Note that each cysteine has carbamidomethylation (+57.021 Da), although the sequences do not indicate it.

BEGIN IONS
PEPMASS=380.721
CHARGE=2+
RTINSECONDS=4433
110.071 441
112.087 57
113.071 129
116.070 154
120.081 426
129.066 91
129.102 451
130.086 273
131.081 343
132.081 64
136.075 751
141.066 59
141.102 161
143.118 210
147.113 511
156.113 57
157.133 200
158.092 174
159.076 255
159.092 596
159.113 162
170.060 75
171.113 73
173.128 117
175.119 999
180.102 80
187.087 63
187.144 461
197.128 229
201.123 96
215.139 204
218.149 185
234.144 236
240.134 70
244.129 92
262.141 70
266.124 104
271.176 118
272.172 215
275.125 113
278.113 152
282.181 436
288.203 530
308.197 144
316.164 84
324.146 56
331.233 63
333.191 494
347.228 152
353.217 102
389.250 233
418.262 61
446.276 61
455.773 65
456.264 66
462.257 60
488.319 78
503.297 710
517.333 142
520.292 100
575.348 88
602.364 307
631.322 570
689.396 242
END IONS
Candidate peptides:
1. ASNLLSR [fair]
2. SAVSGAIR [speculative]
More than one peptide fits the precursor and some of the fragments.
Marked peaks for the leading candidate:
175.12 → y1
131.08 → a2
602.36 → y5
159.08 → b2
689.40 → y6
158.09 → y1-NH3
488.32 → y4
141.07 → b2-H2O
112.09 → imm. R-NH3

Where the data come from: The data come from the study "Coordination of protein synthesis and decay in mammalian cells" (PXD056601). Sample organism: Mus musculus. Proteolysis: trypsin. The mass spectrometer used was Orbitrap Exploris 480, with HCD as the fragmentation method.